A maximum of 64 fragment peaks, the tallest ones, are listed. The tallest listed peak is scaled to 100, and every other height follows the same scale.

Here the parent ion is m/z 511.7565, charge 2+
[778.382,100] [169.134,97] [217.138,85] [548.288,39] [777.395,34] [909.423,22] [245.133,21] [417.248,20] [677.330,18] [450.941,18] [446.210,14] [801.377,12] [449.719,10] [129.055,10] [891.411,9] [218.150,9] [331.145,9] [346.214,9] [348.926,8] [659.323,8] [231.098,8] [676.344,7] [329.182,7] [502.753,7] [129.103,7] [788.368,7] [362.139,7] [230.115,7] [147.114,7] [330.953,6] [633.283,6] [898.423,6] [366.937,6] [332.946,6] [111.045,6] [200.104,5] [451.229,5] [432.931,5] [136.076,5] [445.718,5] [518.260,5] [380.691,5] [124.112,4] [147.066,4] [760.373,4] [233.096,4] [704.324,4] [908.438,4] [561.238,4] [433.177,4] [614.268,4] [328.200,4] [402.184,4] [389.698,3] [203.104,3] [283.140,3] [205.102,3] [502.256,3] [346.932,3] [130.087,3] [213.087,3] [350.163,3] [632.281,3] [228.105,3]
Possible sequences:
1) LMTQ[Deamidated]MAQAK, 99%
Formula: C42H75N11O14S2 | Mass error: +4.7 ppm | Cleavages seen: 8 of 8 | Source protein: Tripartite motif-containing protein 44 (TRIM44, Q96DX7) | Taxon: Homo sapiens | Stretches of unproven order: none
Marked peaks: 778.382 y7, 217.138 a2, 548.288 y5, 909.423 y8, 245.133 b2, 417.248 y4, 677.330 y6, 446.210 y8-H2O^2, 891.411 y8-H2O, 218.150 y2, 331.145 int. MAQ, 346.214 y3, 231.098 int. TQ[Deamidated], 329.182 y3-NH3, 502.753 precursor-H2O^2, 129.103 y1-H2O, 362.139 int. MTQ[Deamidated], 147.114 y1, 200.104 int. AQ, 380.691 y7-H2O^2, 760.373 y7-H2O, 233.096 int. MT, 433.177 int. TQ[Deamidated]MA, 328.200 y3-H2O, 402.184 int. MAQA, 389.698 y7^2, 203.104 int. TQ[Deamidated]-CO, 205.102 int. MT-CO, 130.087 y1-NH3, 213.087 int. TQ[Deamidated]-H2O

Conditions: The specimen is from Homo sapiens. The enzyme used for digestion was trypsin. The method of fragmentation was HCD.